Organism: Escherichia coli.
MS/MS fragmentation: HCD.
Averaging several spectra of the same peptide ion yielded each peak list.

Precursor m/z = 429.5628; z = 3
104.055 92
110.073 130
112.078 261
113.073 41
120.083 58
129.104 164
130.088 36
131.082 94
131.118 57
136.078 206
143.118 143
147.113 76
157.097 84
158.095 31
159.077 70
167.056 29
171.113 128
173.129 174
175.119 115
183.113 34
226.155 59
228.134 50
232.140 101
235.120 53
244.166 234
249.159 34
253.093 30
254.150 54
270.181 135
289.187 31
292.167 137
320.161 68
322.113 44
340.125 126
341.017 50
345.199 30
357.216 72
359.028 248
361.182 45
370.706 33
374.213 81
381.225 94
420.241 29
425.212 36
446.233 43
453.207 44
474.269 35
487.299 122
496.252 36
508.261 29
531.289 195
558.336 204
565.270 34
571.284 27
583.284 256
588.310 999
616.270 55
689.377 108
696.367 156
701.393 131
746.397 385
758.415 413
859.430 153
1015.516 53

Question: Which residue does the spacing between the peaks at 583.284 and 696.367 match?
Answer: Gap 113.083: leucine or isoleucine (L/I), residue mass 113.084.

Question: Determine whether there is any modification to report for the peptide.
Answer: Yes, report formylation on K4.

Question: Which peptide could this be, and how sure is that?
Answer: ASLK(+27.99)YLSDHPK 99%

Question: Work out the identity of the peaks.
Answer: y1 = 147.11; y2 = 244.17; y3 = 381.23; y4 = 496.25; y5 = 583.28; y6 = 696.37; y7 = 859.43; y8 = 1015.52; y8^2+ = 508.26; b2 = 159.08; y1-H2O = 129.10; y1-NH3 = 130.09; y2-H2O = 226.16; y5-H2O = 565.27; b3-H2O = 254.15; a2 = 131.08; internal SDH-H2O = 322.11; internal SDH = 340.13; internal SLK(+27.99) = 357.22; internal LSDH = 453.21; imm(H) = 110.07; imm(Y) = 136.08